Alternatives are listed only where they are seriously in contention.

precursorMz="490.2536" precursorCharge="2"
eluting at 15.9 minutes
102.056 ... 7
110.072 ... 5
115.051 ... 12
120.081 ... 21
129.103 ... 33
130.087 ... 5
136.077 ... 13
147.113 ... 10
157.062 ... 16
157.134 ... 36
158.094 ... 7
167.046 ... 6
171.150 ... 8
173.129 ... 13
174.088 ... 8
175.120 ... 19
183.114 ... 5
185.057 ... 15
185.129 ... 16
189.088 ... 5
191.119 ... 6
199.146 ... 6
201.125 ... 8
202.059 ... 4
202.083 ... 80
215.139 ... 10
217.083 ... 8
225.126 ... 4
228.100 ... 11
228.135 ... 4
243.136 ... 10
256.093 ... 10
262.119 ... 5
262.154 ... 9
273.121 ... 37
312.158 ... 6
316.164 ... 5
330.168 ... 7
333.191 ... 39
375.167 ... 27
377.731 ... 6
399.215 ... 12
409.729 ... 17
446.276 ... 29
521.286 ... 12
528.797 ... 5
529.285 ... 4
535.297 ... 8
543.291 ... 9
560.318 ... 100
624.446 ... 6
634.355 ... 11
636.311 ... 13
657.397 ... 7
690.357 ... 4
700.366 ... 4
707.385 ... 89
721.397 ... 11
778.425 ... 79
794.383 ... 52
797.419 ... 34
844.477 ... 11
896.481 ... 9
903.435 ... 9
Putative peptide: SNAFNIASR
Confidence in the match: confident
Other possibilities: none found
PTMs: none
Formula: C41H66N14O14
Mass error: +4.4 ppm
Intensity explained: 57%
Bonds covered: 7 of 8
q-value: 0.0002
From protein: Endonuclease MutS2 (mutS2, A0A8S0XAJ9)
Protein positions: 487-495
Organism: Acididesulfobacillus acetoxydans
Observed mass: 978.493 Da
Residues whose order the peaks leave open: S1-N2
Peak assignments: 560.318 (y(5)); 707.385 (y(6)); 202.083 (b(2)); 778.425 (y(7)); 333.191 (y(3)); 273.121 (b(3)); 157.134 (internal-IA-CO); 446.276 (y(4)); 120.081 (immonium F); 175.120 (y(1)); 185.129 (internal-IA); 185.057 (b(2)-NH3); 256.093 (b(3)-NH3); 543.291 (y(5)-NH3); 262.154 (y(2)); 174.088 (a(2)); 158.094 (y(1)-NH3); 316.164 (y(3)-NH3); 262.119 (internal-FN); 690.357 (y(6)-NH3); 228.135 (internal-NI)

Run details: Species: Acididesulfobacillus acetoxydans. Sample details: strain: DSM 29876; material: cells; medium: anoxic basal medium with glycerol and yeast extract; time: mid-exponential phase; treatment: sulfate as electron acceptor (20 mM sulfate). Digestion was done with trypsin. Spectra from Orbitrap Exploris 480, fragmentation method HCD.